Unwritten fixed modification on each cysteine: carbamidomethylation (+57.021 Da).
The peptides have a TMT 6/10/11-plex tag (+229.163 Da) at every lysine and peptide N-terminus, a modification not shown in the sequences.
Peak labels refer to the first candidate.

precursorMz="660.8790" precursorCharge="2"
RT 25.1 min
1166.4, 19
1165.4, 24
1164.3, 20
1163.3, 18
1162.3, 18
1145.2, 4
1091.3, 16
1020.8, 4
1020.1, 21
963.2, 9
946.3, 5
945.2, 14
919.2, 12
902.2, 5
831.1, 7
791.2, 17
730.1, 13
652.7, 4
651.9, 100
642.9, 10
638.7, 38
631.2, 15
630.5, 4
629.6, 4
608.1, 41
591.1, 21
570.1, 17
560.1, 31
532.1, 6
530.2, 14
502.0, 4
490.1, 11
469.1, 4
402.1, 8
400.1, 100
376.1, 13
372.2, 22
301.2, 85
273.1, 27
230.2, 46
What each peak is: [(651.9, "precursor-H2O++"), (301.2, "b1"), (273.1, "a1"), (1020.1, "y7"), (591.1, "y3"), (791.2, "y5"), (631.2, "a4"), (945.2, "b7"), (530.2, "b3"), (730.1, "b5"), (376.1, "y1"), (919.2, "y6"), (490.1, "y2"), (402.1, "b2"), (831.1, "b6"), (946.3, "b7 M+1"), (902.2, "y6-NH3"), (502.0, "a3")]
First choice: ATQEATNK
Probability: 0.98
Modifications: only the fixed ones
Explained intensity: 46%
Bond coverage: 6 of 7
Measured neutral mass: 1319.743 Da

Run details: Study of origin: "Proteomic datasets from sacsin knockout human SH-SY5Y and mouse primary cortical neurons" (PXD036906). Sampled organism(s): Mus musculus. Peptides were generated by digestion with trypsin. Fragmentation type: CID. Low-resolution MS/MS; allow 0.5 m/z on fragment masses.